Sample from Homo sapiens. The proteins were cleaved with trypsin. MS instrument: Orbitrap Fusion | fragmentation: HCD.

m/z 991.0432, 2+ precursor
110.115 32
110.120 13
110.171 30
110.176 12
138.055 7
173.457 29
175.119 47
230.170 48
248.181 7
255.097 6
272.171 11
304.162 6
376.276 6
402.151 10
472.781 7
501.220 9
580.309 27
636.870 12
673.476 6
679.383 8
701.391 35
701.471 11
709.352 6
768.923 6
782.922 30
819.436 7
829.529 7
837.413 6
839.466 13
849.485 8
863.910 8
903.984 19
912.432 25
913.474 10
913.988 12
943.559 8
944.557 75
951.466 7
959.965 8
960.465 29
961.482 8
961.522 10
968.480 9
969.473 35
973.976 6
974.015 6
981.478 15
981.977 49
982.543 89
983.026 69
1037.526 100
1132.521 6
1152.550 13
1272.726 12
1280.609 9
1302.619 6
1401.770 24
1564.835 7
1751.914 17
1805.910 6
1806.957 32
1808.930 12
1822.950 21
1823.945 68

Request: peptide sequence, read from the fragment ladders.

Given a precursor m/z of 991.0432 and a charge of 2+, the neutral mass equals 1980.072 Da.

In the y series, reading runs from the C-terminus and begins at water plus a proton (19.018):
y1 175.119: +156.101 = R
y2 304.162: +129.043 = E
y4 580.309: +276.147 = a gap that fits L/I + Y (order open)
y5 709.352: +129.043 = E
y6 837.413: +128.061 = Q
y8 1037.526: +200.113 = a gap that fits L/I + S, or T + V (order open)
y9 1152.550: +115.024 = D
y10 1280.609: +128.059 = Q
Spacing between the final y ion and MH+: 700.47 = a gap that fits K(+229.16) + N, after taking off the terminal +229.16 (order open)

The b ions, taken from the N-terminus, build up from a proton (1.007):
b2 701.471: +700.464 = a gap that fits K(+229.16) + N, after taking off the terminal +229.16 (order open)
b3 829.529: +128.058 = Q
b4 944.557: +115.028 = D
b(n) 1272.726: +328.169 = an open gap
b(n) 1401.770: +129.044 = E
b(n) 1564.835: +163.065 = Y
b(n) 1806.957: +242.122 = a gap that fits E + L/I (order open)
From the final b ion to the full peptide (MH+, water subtracted): 156.11 = R

The complement of y 304.162 lies 113.09 from b 1564.835: L/I

Combined: [gap 700.464]QD[gap 200.113]QEYLER. These steps give only the mass of each gap. Each L may be isoleucine.

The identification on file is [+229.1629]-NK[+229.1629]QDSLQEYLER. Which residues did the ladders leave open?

Gap 700.464 -> [+229.1629]-NK[+229.1629] (700.464)
Gap 200.113 -> SL (200.116)
Its calculated mass is 1980.068 Da, and the precursor gives 1980.072.

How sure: very high
Fragment matches: y1 = 175.119, whole tag = 230.170, y2 = 304.162, y4 = 580.309, b7^2+ = 636.870, a2 = 673.476, b8^2+ = 701.391, b2 = 701.471, y5 = 709.352, b9^2+ = 782.922, y11^2+ = 819.436, b3 = 829.529, y6 = 837.413, b10^2+ = 839.466, b11^2+ = 903.984, b4 = 944.557, y8 = 1037.526, y9 = 1152.550, b7 = 1272.726, y10 = 1280.609, b8 = 1401.770, b9 = 1564.835, b11 = 1806.957